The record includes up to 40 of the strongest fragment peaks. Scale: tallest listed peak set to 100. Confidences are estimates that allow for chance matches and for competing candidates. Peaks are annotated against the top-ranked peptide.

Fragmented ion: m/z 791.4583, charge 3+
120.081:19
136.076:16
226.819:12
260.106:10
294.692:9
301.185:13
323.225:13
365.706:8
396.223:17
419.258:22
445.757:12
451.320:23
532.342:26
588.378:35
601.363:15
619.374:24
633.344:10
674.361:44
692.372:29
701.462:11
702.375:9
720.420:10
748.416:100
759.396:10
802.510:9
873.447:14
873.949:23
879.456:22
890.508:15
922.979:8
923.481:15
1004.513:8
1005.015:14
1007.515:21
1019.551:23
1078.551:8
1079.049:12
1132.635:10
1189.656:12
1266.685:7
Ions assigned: y1+ 451.320 | y2+ 588.378 | y2++ 294.692 | y3+ 701.462 | y4+ 802.510 | b4+ 692.372 | b6+ 890.508 | b7+ 1019.551 | b8+ 1132.635 | b9+ 1189.656 | b4-H2O+ 674.361
Top candidate: (+304.21)-MGAQVVELGPVNATIHK(+304.21) (99%)
Modifications: a TMTpro tag on the N-terminus and a TMTpro tag on K17
Monoisotopic mass: 2371.3543 Da
Share of listed intensity explained: 31%
Cleavages seen: 9 of 16
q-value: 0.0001

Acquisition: Digested with trypsin. Note that the instrument was Orbitrap Fusion Lumos.